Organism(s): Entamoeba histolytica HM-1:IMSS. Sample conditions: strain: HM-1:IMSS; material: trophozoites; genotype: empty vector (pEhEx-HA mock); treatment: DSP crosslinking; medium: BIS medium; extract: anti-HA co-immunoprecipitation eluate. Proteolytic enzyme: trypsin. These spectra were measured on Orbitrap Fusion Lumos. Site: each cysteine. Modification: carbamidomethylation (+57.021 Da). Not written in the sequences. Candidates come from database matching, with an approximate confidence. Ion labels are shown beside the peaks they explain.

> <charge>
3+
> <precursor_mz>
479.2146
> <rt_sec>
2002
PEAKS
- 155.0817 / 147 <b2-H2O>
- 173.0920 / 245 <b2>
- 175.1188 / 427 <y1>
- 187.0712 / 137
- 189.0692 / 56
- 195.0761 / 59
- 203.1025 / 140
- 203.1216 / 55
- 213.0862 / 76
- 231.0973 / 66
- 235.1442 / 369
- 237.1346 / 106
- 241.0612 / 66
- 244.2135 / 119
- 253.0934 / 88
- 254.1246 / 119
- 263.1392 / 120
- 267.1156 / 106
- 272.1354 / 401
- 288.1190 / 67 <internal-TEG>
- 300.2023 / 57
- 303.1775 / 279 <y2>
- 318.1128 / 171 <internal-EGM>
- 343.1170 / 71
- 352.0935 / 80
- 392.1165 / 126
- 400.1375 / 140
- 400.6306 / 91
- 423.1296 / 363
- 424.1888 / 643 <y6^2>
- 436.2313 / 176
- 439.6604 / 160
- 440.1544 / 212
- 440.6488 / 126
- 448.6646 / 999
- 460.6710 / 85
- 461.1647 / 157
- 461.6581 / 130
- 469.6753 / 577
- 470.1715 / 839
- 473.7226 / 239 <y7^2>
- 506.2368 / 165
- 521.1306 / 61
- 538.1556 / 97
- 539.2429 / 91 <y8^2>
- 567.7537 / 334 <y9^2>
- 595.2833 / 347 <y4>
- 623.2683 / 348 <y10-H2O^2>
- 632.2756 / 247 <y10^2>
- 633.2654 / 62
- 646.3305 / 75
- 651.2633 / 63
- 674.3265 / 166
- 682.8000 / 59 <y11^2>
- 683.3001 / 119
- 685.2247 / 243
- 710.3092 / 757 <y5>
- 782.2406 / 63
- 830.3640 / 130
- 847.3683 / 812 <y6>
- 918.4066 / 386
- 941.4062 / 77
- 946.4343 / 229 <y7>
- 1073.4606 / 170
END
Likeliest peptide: ATEGMVHDYEQR (near certain, 99%)
PTMs: none
Chemical formula: C59H90N18O22S
Calculated mass: 1434.6198 Da
Precursor mass error: +1.5 ppm
Bonds covered: 10 of 11
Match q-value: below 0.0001
From protein: Calponin homology domain protein, putative (EHI_199000, C4LWU6)
Position in protein: 250-261
Precursor neutral mass: 1434.622 Da